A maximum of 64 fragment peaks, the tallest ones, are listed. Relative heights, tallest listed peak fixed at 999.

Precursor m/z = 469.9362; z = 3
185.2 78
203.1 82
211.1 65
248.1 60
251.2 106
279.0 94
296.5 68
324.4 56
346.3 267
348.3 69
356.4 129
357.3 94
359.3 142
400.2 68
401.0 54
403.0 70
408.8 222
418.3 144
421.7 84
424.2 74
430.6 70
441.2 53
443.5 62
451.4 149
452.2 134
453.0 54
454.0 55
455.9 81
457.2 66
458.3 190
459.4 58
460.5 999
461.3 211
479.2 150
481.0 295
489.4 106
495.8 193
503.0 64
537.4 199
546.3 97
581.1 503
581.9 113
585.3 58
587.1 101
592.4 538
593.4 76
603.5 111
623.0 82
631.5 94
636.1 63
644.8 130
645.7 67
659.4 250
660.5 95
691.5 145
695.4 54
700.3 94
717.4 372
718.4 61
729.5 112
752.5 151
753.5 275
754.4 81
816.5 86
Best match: HLDILVNNAGITK
Certainty: 0.99
Runners-up: nothing close
Formula: C62H106N18O19; Matched intensity: 50%; Backbone bonds with an ion: 10 of 12; Precursor neutral mass: 1406.787 Da
Fragment matches: y2 +TK = 248.1 | y4 +GI = 418.3 | y5 +A = 489.4 | y6 +N = 603.5 | y7 +N = 717.4 | y7++ = 359.3 | y8 +V = 816.5 | y8++ = 408.8 | y12++ = 636.1 | b2 +HL = 251.2 | b4 +DI = 479.2 | b5 +L = 592.4 | b6 +V = 691.5 | b6++ = 346.3 | b8++ +NN = 460.5 | b9++ +A = 495.8 | b11++ +GI = 581.1 | b12++ +T = 631.5 | y6-H2O = 585.3 | b5 isotope = 593.4 | y7 isotope = 718.4

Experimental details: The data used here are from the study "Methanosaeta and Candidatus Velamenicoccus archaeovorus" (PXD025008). Sample details: run type: fraction series; organism: Methanosaeta and Candidatus Velamenicoccus archaeovorus (enrichment culture); material: cells; medium: methanogenic medium with limonene as carbon source; fraction: gel slice 10. Enzyme: trypsin. Acquisition: CID on LTQ Orbitrap Velos. Fragment masses are of low resolution, good to about 0.5 m/z.